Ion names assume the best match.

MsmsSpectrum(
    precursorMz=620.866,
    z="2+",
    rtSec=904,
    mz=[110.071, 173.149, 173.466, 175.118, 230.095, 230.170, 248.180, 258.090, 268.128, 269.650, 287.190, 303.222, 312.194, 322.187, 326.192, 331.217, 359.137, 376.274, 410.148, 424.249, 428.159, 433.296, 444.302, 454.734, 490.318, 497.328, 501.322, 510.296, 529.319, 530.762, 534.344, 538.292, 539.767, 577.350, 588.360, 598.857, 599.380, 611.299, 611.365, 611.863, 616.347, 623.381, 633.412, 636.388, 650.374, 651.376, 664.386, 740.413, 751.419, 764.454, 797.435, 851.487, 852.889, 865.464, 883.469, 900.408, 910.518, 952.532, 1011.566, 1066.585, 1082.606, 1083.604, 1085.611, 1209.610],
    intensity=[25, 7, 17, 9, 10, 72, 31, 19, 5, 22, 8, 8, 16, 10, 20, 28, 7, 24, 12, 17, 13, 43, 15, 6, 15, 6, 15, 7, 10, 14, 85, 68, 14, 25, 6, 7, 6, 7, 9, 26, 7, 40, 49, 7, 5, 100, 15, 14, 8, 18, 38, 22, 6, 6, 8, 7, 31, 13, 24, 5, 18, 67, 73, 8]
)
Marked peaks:
y1	376.274
y2	433.296
y3	490.318
y4	577.350
y5	740.413
y6	797.435
y7	910.518
b1	331.217
b2	444.302
b3	501.322
b4	664.386
b5	751.419
b7	865.464
a1	303.222
a4	636.388
prec-H2O^2+	611.863
cleaved tag	230.170
Rank 1: (+229.16)-TLGYSGGK(+229.16) - very high, 99%
Calculated monoisotopic mass: 1239.7229 Da | Intensity explained: 29% | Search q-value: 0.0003 | Species: Chaetomium thermophilum | Measured neutral mass: 1239.717 Da

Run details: Organism(s): Thermochaetoides thermophila. Recorded for this sample: strain: CGMCC 3.17990; material: mycelium; medium: CCM medium; time: 3 days growth; temperature: 30, 50 and 55 °C mixed in one TMT set; fraction: 18. Proteins were subjected to digestion with trypsin. These are HCD spectra acquired on Q Exactive Plus.